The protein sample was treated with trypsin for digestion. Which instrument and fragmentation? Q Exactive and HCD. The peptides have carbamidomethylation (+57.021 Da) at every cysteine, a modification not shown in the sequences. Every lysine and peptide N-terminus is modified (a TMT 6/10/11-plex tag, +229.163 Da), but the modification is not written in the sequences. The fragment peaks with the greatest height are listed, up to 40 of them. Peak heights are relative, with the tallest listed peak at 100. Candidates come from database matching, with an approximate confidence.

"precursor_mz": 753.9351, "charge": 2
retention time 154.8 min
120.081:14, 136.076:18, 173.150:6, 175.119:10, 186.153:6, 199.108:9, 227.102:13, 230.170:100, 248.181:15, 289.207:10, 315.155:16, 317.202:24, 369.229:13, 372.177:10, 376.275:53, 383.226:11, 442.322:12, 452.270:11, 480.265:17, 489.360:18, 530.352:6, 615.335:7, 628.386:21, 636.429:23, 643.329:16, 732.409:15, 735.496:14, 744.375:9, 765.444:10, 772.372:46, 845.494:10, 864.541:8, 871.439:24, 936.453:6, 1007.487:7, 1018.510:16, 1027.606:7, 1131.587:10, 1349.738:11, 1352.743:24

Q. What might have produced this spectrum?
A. SYYEVFLK
Assignment confidence: firm

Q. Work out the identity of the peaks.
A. 120.081: Imm-F | 136.076: Imm-Y | 230.170: tag ion | 289.207: a1 | 317.202: b1 | 376.275: y1 | 452.270: a2 | 480.265: b2 | 489.360: y2 | 615.335: a3 | 636.429: y3 | 643.329: b3 | 735.496: y4 | 744.375: a4 | 772.372: b4 | 864.541: y5 | 871.439: b5 | 1018.510: b6 | 1027.606: y6 | 1131.587: b7

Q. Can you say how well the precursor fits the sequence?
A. Theoretical m/z = 753.9341, thus error = +1.4 ppm.